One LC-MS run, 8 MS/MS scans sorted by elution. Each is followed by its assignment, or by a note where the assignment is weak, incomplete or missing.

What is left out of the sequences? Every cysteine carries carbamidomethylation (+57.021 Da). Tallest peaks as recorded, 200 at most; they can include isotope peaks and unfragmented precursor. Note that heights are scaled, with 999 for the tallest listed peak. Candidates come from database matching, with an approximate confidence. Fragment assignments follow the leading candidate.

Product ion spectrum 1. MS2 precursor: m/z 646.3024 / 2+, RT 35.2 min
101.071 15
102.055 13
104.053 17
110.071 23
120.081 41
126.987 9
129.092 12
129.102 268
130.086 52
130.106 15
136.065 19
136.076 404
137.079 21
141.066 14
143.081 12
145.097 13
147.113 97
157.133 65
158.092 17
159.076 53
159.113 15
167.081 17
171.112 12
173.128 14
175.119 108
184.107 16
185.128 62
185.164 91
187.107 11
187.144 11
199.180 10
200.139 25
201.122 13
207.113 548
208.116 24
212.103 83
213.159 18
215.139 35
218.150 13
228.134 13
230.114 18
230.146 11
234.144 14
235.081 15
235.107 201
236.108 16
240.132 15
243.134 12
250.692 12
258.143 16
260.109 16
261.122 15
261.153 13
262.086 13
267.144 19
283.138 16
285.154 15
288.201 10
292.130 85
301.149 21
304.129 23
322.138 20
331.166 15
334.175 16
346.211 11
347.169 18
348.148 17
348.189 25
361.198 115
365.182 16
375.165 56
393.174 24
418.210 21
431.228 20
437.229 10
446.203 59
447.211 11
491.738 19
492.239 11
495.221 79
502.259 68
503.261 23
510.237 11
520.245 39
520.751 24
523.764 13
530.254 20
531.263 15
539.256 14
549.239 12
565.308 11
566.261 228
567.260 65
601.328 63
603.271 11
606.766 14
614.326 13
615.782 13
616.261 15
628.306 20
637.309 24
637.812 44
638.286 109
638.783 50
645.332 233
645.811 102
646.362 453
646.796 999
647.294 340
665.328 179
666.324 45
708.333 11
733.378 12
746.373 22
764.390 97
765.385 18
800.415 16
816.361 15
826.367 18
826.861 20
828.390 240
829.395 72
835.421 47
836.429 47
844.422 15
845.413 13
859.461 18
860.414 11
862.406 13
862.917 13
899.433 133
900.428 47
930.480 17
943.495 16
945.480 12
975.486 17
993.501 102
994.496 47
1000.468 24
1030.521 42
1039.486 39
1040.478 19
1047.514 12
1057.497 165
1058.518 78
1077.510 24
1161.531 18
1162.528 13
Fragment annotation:
imm. M	104.05
y1-H2O	129.10
y1-NH3	130.09
y1-H2O iso1	130.11
imm. Y	136.08
imm. Y iso1	137.08
int GT-H2O	141.07
y1	147.11
int GT	159.08
int VA	171.11
a2	207.11
a2 iso1	208.12
int GTA-H2O	212.10
int GTA	230.11
y2	234.14
b2	235.11
b2 iso1	236.11
int M[+15.9949]N	262.09
b3	292.13
int YGT-H2O	304.13
int YGT	322.14
y3-NH3	331.17
int AYV	334.18
y3	348.19
a4	365.18
b4-H2O	375.17
b4	393.17
y4-CH4SO	431.23
b5-H2O	446.20
b5-H2O iso1	447.21
y9-H2O 2+	491.74
y9-H2O 2+ iso1	492.24
y4	495.22
y5-CH4SO	502.26
y5-CH4SO iso1	503.26
y10-H2O 2+	520.25
y10-H2O 2+ iso1	520.75
y5-NH3	549.24
y5	566.26
y5 iso1	567.26
y6-CH4SO	601.33
precursor-H2O 2+	637.31
y6	665.33
b7-H2O	708.33
y7-CH4SO	764.39
y7	828.39
y7 iso1	829.40
y8	899.43
y8 iso1	900.43
y10-CH4SO	993.50
y10-CH4SO iso1	994.50
y9	1000.47
y10-H2O	1039.49
y10	1057.50
Peptide: AYGTAYVAM[+15.9949]NSK
Confidence: 0.99
Elemental formula: C56H86N14O19S

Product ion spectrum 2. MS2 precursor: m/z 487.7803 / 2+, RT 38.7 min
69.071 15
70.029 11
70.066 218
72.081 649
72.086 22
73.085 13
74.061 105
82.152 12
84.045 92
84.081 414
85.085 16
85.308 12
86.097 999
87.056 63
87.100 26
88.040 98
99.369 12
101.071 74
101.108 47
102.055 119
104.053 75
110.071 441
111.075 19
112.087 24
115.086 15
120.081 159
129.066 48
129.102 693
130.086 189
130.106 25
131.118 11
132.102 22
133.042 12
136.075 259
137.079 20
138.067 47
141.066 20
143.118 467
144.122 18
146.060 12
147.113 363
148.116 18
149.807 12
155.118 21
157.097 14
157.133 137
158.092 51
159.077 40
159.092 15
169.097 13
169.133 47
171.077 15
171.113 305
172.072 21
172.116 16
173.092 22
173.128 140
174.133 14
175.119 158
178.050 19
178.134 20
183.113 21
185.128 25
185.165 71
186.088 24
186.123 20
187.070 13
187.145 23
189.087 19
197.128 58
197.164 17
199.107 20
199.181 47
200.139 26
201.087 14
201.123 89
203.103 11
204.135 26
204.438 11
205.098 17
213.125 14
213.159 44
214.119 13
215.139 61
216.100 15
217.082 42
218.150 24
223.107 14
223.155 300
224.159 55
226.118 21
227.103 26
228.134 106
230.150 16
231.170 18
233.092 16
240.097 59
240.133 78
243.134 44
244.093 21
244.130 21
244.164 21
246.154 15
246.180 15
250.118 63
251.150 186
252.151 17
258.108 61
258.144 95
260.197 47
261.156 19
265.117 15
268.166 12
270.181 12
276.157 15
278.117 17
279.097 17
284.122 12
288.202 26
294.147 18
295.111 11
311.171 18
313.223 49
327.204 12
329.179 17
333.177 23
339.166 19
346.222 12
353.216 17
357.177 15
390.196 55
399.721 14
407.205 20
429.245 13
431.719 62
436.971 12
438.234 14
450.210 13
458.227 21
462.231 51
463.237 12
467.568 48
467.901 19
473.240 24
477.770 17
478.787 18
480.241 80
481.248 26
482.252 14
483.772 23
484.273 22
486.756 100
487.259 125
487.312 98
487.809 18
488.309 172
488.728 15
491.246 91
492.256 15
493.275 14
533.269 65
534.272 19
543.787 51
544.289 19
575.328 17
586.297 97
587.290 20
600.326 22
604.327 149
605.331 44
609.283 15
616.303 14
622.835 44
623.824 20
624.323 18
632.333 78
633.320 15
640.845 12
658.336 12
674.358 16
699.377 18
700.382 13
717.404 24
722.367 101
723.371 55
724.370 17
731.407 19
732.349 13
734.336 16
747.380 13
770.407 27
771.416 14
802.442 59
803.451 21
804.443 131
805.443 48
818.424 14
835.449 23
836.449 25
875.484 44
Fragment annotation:
imm. V	72.08
imm. V iso1	73.09
imm. T	74.06
imm. E-H2O	84.05
imm. K-NH3	84.08
imm. K-NH3 iso1	85.09
imm. L/I	86.10
imm. N	87.06
imm. L/I iso1	87.10
imm. K	101.11
imm. E	102.06
y1-H2O	129.10
y1-NH3	130.09
y1-H2O iso1	130.11
a2	143.12
a2 iso1	144.12
y1	147.11
y1 iso1	148.12
b2	171.11
b2 iso1	172.12
a3	230.15
b3-H2O	240.13
b3	258.14
y2	276.16
int LTN-H2O	311.17
int LTN	329.18
b4-H2O	353.22
y3	390.20
y8-H2O 2+	429.25
int LTNE	458.23
y4-H2O	473.24
y4	491.25
y5	604.33
y5 iso1	605.33
y6	717.40
y7	804.44
y7 iso1	805.44
y8	875.48
Peptide: VASILTNEK
Confidence: 0.98
Elemental formula: C42H75N11O15

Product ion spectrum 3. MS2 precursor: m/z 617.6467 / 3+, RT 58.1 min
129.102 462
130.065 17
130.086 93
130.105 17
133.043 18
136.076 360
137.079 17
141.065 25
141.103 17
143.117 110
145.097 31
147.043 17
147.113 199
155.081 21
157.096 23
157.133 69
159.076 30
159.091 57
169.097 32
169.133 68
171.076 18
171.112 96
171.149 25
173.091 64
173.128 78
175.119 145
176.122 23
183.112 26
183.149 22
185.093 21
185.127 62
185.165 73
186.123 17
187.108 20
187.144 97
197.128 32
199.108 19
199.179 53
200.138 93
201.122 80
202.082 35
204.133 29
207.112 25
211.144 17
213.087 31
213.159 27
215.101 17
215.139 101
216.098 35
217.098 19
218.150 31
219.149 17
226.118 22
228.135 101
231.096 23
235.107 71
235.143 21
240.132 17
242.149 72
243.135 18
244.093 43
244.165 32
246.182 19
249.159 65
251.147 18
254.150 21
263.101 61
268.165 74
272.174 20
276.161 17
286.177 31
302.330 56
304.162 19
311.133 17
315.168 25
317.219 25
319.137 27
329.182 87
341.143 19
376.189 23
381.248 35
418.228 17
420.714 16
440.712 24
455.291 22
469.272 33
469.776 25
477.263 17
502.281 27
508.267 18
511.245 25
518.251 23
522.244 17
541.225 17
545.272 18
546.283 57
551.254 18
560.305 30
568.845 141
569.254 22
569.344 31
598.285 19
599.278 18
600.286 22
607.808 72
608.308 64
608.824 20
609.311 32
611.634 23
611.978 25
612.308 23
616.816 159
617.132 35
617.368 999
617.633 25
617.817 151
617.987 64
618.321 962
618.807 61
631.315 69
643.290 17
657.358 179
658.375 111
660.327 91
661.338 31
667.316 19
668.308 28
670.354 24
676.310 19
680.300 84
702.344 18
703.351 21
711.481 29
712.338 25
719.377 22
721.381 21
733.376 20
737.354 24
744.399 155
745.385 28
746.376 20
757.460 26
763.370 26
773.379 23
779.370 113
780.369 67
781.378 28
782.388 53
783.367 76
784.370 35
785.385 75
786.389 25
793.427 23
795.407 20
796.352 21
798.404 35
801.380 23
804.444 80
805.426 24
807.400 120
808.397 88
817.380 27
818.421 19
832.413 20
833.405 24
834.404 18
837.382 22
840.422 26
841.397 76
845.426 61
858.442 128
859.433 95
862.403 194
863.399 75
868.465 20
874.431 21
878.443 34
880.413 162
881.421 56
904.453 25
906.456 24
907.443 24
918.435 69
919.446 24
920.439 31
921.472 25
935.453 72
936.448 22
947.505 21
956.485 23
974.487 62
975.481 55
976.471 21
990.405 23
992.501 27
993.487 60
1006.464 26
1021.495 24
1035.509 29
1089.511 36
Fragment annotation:
y1-H2O	129.10
y1-NH3	130.09
y1-H2O iso1	130.11
y1	147.11
y2	246.18
int INS	315.17
y3	317.22
y6 2+	329.18
int PQD	341.14
y8-H2O 2+	420.71
b8 2+	440.71
b10-H2O 2+	545.27
b5	551.25
y5	560.31
precursor-NH3 3+	611.98
precursor-NH3 3+ iso1	612.31
y6	657.36
b6	680.30
y13 2+	719.38
b7	779.37
b7 iso1	780.37
b7 iso2	781.38
y8-H2O	840.42
y8-NH3	841.40
y8	858.44
b8-H2O	862.40
b8-H2O iso1	863.40
b8	880.41
b8 iso1	881.42
b9-NH3	976.47
Peptide: DGQLHEVTINSPQDAVK
Confidence: 0.98
Elemental formula: C78H127N23O29

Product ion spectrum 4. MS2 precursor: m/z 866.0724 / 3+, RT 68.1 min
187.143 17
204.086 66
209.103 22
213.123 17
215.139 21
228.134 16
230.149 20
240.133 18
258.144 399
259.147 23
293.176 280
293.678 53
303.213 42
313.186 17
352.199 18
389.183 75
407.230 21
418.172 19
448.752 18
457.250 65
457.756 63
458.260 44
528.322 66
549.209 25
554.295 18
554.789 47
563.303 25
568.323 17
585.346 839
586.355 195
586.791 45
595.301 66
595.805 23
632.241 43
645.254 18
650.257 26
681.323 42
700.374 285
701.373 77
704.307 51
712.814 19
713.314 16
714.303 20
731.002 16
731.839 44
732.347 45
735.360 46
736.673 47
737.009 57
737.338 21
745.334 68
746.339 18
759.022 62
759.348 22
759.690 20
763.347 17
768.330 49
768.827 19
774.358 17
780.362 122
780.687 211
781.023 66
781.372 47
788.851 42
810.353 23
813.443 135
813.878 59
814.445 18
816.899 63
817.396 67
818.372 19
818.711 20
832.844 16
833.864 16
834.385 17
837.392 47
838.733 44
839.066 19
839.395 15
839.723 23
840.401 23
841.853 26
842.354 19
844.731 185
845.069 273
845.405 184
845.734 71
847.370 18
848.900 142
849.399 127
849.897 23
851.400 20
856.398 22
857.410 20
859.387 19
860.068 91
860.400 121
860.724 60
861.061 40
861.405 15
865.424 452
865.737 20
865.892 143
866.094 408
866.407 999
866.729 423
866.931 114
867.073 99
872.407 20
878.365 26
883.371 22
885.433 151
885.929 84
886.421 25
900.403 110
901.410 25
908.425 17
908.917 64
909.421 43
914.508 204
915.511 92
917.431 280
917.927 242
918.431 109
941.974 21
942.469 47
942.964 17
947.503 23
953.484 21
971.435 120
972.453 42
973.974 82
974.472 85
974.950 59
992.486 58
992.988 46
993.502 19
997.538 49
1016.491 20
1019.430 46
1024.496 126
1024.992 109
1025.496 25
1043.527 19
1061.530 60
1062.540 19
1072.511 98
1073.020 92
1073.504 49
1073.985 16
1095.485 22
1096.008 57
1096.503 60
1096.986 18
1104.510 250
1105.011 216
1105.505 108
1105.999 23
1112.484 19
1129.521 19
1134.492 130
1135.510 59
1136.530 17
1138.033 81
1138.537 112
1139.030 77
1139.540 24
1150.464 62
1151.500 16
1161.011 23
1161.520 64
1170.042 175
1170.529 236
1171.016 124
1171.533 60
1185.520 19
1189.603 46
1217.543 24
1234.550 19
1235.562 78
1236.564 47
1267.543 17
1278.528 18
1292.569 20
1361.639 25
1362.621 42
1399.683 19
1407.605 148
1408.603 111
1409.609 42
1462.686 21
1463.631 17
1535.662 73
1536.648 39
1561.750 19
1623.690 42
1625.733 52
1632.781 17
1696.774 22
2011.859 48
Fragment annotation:
int TI-CO	187.14
int HA	209.10
int TI	215.14
a3	230.15
b3-H2O	240.13
b3	258.14
b3 iso1	259.15
y5 2+	293.18
y5 2+ iso1	293.68
y2	303.21
int TIH	352.20
b4	389.18
y7 2+	407.23
y8-H2O 2+	448.75
y4	528.32
b5	549.21
y10-CH4SO 2+	563.30
y5-NH3	568.32
y5	585.35
y10-NH3 2+	586.79
y10 2+	595.30
y10 2+ iso1	595.81
b6-H2O	632.24
b6	650.26
y12 2+	681.32
y6	700.37
y6 iso1	701.37
b13 2+	704.31
y13 2+	731.84
y13 2+ iso1	732.35
b7-H2O	745.33
b7-H2O iso1	746.34
b7	763.35
b14 2+	768.33
b14 2+ iso1	768.83
y7	813.44
y7 iso1	814.45
y15-CH4SO 2+	816.90
y15-CH4SO 2+ iso1	817.40
b15-H2O 2+	832.84
y15-NH3 2+	840.40
b15 2+	841.85
b15 2+ iso1	842.35
precursor-CH4SO 3+	844.73
precursor-CH4SO 3+ iso1	845.07
precursor-CH4SO 3+ iso2	845.41
precursor-CH4SO 3+ iso3	845.73
y15 2+	848.90
y15 2+ iso1	849.40
y15 2+ iso2	849.90
precursor-H2O 3+	860.07
precursor-H2O 3+ iso1	860.40
a8	872.41
b16-H2O 2+	883.37
y16-CH4SO 2+	885.43
y16-CH4SO 2+ iso1	885.93
b8	900.40
b8 iso1	901.41
y16-H2O 2+	908.43
y16-NH3 2+	908.92
y16-NH3 2+ iso1	909.42
y8	914.51
y8 iso1	915.51
y16 2+	917.43
y16 2+ iso1	917.93
y16 2+ iso2	918.43
y17-CH4SO 2+	941.97
b9	971.44
y17 2+	973.97
y17 2+ iso1	974.47
y9-CH4SO	997.54
y18 2+	1024.50
y18 2+ iso1	1024.99
y18 2+ iso2	1025.50
y9-H2O	1043.53
y9	1061.53
y9 iso1	1062.54
y19-CH4SO 2+	1072.51
y19-CH4SO 2+ iso1	1073.02
y19-H2O 2+	1095.49
y19-NH3 2+	1096.01
y19-NH3 2+ iso1	1096.50
y19 2+	1104.51
y19 2+ iso1	1105.01
y19 2+ iso2	1105.51
y19 2+ iso3	1106.00
b10	1134.49
y20-CH4SO 2+	1138.03
y20-CH4SO 2+ iso1	1138.54
y20-CH4SO 2+ iso2	1139.03
y20-CH4SO 2+ iso3	1139.54
y20-H2O 2+	1161.01
y20-NH3 2+	1161.52
y20 2+	1170.04
y10	1189.60
b11-H2O	1217.54
b11	1235.56
b11 iso1	1236.56
b12	1292.57
y12	1361.64
b13	1407.61
b13 iso1	1408.60
b13 iso2	1409.61
y13	1462.69
b14	1535.66
y14-CH4SO	1561.75
y14	1625.73
y15	1696.77
b18	2011.86
Peptide: SGIMCTIHAYTGDQM[+15.9949]TLDGPQRK
Confidence: 0.99
Elemental formula: C107H174N32O37S3

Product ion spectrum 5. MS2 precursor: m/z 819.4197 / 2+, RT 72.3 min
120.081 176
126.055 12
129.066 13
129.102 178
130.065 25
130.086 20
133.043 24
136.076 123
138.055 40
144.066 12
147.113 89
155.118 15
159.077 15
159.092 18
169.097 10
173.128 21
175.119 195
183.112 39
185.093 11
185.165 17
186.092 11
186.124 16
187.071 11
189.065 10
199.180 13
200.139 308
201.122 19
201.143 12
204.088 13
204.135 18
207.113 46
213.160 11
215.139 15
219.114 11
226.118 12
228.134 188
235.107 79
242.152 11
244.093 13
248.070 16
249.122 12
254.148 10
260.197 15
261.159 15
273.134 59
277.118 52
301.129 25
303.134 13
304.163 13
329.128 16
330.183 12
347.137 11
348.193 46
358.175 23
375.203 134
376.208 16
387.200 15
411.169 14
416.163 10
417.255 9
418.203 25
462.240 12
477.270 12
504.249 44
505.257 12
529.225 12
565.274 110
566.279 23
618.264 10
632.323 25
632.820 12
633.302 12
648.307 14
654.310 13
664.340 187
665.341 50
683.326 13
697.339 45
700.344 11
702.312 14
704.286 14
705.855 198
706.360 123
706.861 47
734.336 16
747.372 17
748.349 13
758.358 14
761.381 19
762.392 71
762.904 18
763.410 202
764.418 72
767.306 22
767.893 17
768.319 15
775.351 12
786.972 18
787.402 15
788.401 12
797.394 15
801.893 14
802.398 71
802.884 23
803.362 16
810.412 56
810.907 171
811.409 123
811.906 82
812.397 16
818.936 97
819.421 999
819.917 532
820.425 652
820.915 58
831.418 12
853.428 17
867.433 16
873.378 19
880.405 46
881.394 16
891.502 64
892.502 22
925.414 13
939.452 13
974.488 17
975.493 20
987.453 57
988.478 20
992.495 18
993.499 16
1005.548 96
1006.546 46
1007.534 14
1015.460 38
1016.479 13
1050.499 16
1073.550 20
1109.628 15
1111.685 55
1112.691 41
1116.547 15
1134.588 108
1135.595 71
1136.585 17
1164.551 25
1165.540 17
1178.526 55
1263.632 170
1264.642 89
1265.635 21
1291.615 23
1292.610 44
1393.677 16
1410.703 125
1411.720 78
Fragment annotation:
imm. F	120.08
y1	175.12
a2	200.14
a2 iso1	201.14
b2	228.13
int EN	244.09
int FE-CO	249.12
int LF	261.16
int FE	277.12
y2	304.16
b3-NH3	358.18
b3	375.20
b3 iso1	376.21
y3	418.20
b4	504.25
b4 iso1	505.26
y4	565.27
y4 iso1	566.28
y10 2+	632.32
y10 2+ iso1	632.82
y5	664.34
y5 iso1	665.34
y11-NH3 2+	697.34
y11 2+	705.86
y11 2+ iso1	706.36
y11 2+ iso2	706.86
y12 2+	762.39
y6	763.41
y6 iso1	764.42
precursor-H2O 2+	810.41
precursor-NH3 2+	810.91
precursor-NH3 2+ iso1	811.41
precursor-NH3 2+ iso2	811.91
precursor 2+	819.42
precursor 2+ iso1	819.92
precursor 2+ iso2	820.43
y7	891.50
y7 iso1	892.50
b8	974.49
b8 iso1	975.49
y8	1005.55
y8 iso1	1006.55
b9	1073.55
y9	1134.59
y9 iso1	1135.60
y10	1263.63
y10 iso1	1264.64
y10 iso2	1265.64
y11-NH3	1393.68
y11	1410.70
Peptide: NLFEENKVVFNER
Confidence: 0.99
Elemental formula: C73H112N20O23

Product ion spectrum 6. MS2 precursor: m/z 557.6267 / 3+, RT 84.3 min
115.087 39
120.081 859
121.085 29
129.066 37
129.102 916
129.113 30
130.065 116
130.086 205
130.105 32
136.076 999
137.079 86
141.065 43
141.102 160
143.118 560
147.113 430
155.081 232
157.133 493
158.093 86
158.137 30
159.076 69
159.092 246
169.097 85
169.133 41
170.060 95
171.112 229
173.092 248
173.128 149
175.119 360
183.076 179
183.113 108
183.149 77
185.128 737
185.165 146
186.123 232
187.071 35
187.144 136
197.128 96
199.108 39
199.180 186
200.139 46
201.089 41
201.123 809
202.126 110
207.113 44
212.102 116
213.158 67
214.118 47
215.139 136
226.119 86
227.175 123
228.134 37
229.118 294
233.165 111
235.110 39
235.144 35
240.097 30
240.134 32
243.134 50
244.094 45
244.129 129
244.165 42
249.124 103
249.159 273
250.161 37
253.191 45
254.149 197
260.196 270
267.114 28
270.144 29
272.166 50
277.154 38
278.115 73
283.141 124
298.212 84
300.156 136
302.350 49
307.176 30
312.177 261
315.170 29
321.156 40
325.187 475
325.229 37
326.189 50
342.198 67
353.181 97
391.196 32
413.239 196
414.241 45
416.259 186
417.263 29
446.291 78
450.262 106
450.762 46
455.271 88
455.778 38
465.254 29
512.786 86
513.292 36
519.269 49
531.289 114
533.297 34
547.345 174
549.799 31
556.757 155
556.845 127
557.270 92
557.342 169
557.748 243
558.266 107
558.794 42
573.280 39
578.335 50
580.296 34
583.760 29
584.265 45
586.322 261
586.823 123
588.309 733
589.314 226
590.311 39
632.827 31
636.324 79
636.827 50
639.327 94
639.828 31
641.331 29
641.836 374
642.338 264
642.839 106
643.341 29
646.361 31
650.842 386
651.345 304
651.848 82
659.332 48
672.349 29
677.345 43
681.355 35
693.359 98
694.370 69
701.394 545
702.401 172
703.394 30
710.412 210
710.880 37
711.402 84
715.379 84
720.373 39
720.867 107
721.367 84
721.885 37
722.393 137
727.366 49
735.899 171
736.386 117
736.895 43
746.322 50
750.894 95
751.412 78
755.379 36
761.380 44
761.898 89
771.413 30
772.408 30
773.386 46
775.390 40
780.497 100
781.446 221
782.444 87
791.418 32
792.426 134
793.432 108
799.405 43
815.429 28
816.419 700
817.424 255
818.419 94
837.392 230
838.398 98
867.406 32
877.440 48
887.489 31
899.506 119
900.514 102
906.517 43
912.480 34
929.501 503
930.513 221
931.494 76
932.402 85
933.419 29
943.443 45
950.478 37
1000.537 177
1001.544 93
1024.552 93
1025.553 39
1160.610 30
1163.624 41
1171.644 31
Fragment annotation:
imm. F	120.08
imm. F iso1	121.09
y1-H2O	129.10
y1-NH3	130.09
imm. Y	136.08
imm. Y iso1	137.08
y1	147.11
a2	173.09
b2-H2O	183.08
b2	201.09
y4-NH3 2+	215.14
b3-H2O	240.10
y2	260.20
int GIE	300.16
b4-H2O	353.18
int FDK	391.20
y4	446.29
y8 2+	455.27
y9 2+	512.79
y9 2+ iso1	513.29
y5	547.35
y10 2+	586.32
y10 2+ iso1	586.82
y11-H2O 2+	641.84
y11-H2O 2+ iso1	642.34
y11-H2O 2+ iso2	642.84
y11-H2O 2+ iso3	643.34
y11 2+	650.84
y11 2+ iso1	651.35
y11 2+ iso2	651.85
y6	710.41
y13 2+	735.90
y14 2+	771.41
y7	781.45
y7 iso1	782.44
b9-H2O	943.44
y9	1024.55
y9 iso1	1025.55
y10	1171.64
Peptide: EAGIEFDKAYTSVLK
Confidence: 0.99
Elemental formula: C76H119N17O25

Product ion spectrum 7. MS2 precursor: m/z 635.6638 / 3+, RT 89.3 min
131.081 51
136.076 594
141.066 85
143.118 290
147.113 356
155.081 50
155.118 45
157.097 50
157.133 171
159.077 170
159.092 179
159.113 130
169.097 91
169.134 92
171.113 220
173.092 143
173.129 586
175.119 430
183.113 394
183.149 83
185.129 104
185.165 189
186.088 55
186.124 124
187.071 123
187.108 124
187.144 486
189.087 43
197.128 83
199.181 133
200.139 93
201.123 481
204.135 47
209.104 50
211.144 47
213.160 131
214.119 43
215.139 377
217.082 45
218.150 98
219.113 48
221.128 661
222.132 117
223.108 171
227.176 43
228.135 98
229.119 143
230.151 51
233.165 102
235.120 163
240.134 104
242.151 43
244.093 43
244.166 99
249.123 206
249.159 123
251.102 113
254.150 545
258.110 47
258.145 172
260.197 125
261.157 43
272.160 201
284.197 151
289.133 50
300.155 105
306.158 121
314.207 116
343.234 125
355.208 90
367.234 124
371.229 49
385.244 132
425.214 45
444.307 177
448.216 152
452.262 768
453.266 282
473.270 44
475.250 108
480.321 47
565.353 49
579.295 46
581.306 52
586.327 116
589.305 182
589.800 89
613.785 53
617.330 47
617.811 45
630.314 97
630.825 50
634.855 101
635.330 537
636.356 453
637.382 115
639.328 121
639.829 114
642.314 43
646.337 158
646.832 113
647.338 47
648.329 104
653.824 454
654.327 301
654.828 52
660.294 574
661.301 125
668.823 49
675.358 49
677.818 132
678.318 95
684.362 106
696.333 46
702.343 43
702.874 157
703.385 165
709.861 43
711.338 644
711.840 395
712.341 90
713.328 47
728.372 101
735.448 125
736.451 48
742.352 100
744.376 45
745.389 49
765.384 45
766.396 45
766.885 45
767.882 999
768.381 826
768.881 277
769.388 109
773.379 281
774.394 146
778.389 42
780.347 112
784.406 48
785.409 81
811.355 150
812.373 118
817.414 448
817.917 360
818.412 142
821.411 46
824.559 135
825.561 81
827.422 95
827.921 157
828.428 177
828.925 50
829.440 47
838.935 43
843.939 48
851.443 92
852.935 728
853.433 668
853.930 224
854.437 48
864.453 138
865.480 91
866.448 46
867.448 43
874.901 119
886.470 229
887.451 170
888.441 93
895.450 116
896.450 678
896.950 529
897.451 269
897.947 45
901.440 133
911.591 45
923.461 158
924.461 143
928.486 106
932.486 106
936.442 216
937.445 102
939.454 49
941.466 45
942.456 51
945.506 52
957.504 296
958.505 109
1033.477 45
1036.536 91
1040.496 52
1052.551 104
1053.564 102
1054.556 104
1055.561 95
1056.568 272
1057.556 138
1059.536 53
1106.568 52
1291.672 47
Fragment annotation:
a2	173.13
y1	175.12
b2-H2O	183.11
b2	201.12
int SAV-H2O	240.13
a3	244.17
b3-H2O	254.15
int SAV	258.15
b3	272.16
int AVI	284.20
a4	343.23
b4	371.23
y3	444.31
y10 2+	589.31
y11 2+	653.82
y11 2+ iso1	654.33
y11 2+ iso2	654.83
y12 2+	711.34
y12 2+ iso1	711.84
y12 2+ iso2	712.34
y6	745.39
y13 2+	767.88
y13 2+ iso1	768.38
y13 2+ iso2	768.88
y13 2+ iso3	769.39
y14 2+	817.41
y14 2+ iso1	817.92
y14 2+ iso2	818.41
y15 2+	852.94
y15 2+ iso1	853.43
y15 2+ iso2	853.93
y15 2+ iso3	854.44
y16-H2O 2+	887.45
y16 2+	896.45
y16 2+ iso1	896.95
y16 2+ iso2	897.45
y16 2+ iso3	897.95
y8-NH3	928.49
b9-H2O	942.46
y8	945.51
y9-NH3	1059.54
Peptide: ISAVIDETMTVEGDLRR
Confidence: 0.50
Other contenders: LSAVIDETMTVEGDLRR [0.50]

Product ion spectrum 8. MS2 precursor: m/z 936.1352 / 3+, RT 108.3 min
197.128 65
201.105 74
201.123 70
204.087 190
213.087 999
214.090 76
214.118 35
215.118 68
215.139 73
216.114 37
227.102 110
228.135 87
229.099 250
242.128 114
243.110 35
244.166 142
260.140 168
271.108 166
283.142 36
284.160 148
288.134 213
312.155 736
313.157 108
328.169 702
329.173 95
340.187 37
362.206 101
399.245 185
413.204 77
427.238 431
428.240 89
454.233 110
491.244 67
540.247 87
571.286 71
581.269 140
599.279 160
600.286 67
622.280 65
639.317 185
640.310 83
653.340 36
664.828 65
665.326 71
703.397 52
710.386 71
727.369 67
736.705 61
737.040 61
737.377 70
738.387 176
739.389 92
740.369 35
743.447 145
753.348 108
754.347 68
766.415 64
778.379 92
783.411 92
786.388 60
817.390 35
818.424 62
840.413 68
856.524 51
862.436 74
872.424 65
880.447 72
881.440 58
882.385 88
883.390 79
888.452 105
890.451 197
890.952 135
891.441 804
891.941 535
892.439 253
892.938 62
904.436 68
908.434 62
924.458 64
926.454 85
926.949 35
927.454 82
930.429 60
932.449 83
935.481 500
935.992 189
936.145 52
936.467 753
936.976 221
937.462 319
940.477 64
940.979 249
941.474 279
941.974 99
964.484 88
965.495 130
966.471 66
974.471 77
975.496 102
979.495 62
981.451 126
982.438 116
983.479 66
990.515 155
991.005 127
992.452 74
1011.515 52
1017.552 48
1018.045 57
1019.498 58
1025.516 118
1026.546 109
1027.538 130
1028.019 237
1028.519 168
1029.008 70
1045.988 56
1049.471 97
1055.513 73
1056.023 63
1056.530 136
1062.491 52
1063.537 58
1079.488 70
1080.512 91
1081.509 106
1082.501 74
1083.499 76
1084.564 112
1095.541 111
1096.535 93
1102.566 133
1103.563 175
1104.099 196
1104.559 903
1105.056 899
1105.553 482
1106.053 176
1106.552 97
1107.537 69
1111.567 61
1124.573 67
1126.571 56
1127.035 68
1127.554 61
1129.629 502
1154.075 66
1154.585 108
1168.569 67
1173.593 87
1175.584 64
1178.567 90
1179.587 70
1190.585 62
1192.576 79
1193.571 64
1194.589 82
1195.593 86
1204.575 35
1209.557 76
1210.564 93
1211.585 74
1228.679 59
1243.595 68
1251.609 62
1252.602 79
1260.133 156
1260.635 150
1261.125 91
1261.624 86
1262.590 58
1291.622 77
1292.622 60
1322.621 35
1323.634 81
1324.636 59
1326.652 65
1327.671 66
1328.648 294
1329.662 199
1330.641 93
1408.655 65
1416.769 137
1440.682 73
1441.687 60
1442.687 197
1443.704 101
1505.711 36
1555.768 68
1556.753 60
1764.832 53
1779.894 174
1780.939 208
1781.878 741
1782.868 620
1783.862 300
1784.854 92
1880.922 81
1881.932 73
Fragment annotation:
a2	260.14
b2	288.13
int PDV	312.16
int PDV iso1	313.16
int VPM	328.17
int VPM iso1	329.17
int PEI	340.19
y3	362.21
int TPDV	413.20
int VPMV	427.24
int VPMV iso1	428.24
int PEIN	454.23
y4	491.24
int PDVPM	540.25
a5	571.29
b5-H2O	581.27
b5	599.28
b5 iso1	600.29
int PDVPMV	639.32
y11 2+	664.83
y11 2+ iso1	665.33
y6	703.40
y13 2+	778.38
y7	818.42
y15 2+	891.44
y15 2+ iso1	891.94
y15 2+ iso2	892.44
y15 2+ iso3	892.94
b8-H2O	908.43
b8	926.45
b8 iso1	927.45
y16-NH3 2+	932.45
y16 2+	940.98
y16 2+ iso1	941.47
y16 2+ iso2	941.97
y8	965.50
y17 2+	990.52
b9	1025.52
y9-H2O	1084.56
y19-H2O 2+	1095.54
y9	1102.57
y9 iso1	1103.56
y19 2+	1104.56
y19 2+ iso1	1105.06
y19 2+ iso2	1105.55
y19 2+ iso3	1106.05
y20 2+	1154.08
y20 2+ iso1	1154.59
y21 2+	1211.59
b11	1251.61
b11 iso1	1252.60
y22 2+	1260.13
y22 2+ iso1	1260.64
y11	1328.65
y11 iso1	1329.66
b23 2+	1330.64
y12	1442.69
y13	1555.77
y15-NH3	1764.83
y15	1781.88
y15 iso1	1782.87
y15 iso2	1783.86
y15 iso3	1784.85
y16	1880.92
y16 iso1	1881.93
Peptide: WTPDVPMVVPEINPEHFDVIESQK
Confidence: 0.90
Elemental formula: C128H192N30O39S

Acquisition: Peptides were produced with trypsin as the protease.